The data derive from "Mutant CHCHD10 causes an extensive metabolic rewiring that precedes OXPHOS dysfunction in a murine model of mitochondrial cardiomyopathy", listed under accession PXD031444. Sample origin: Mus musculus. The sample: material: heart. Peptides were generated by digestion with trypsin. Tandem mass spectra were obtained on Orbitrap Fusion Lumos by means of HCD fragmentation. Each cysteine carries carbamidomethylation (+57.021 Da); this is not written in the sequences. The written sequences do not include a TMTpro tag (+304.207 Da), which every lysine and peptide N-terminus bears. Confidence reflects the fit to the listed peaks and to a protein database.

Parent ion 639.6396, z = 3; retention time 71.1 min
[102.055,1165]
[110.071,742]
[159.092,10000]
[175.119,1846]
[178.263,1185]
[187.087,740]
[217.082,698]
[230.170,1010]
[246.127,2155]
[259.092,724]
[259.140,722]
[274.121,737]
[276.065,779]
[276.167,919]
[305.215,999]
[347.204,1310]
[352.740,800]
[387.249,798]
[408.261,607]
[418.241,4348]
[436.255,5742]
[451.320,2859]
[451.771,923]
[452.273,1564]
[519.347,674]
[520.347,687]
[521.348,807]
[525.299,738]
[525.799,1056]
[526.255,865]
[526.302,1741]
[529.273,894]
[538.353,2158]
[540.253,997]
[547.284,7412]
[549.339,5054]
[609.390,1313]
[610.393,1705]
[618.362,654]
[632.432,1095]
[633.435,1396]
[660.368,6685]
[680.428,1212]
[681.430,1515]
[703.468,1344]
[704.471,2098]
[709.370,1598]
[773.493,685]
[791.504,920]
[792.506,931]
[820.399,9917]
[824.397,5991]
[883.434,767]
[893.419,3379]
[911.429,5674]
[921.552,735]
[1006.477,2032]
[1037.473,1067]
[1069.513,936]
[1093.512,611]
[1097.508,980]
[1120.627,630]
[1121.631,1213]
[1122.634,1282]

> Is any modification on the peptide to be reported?
None to report.

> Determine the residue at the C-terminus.
That is arginine (R).

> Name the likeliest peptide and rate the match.
MLCDSWCIEAATR [0.99]

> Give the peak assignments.
175.12 is y1, 276.17 is y2, 347.20 is y3, 418.24 is y4, 547.28 is y5, 660.37 is y6, 820.40 is y7, 1006.48 is y8, 1093.51 is y9, 436.26 is b1, 549.34 is b2, 709.37 is b3, 824.40 is b4, 911.43 is b5, 1097.51 is b6, 259.14 is y2-NH3, 529.27 is y5-H2O, 893.42 is b5-H2O, 408.26 is a1, 521.35 is a2, 883.43 is a5, 1069.51 is a6, 246.13 is internal LC-CO, 274.12 is internal LC, 276.07 is internal CD, 102.06 is imm. E, 159.09 is imm. W, 305.22 is intact tag
Probably co-isolated: TLLASEEAIAASK, 3+, precursor 638.05. Ions: 451.32 is y1, 519.35 is b2, 538.35 is y2, 609.39 is y3, 632.43 is b3, 680.43 is y4, 703.47 is b4, 1122.63 is y8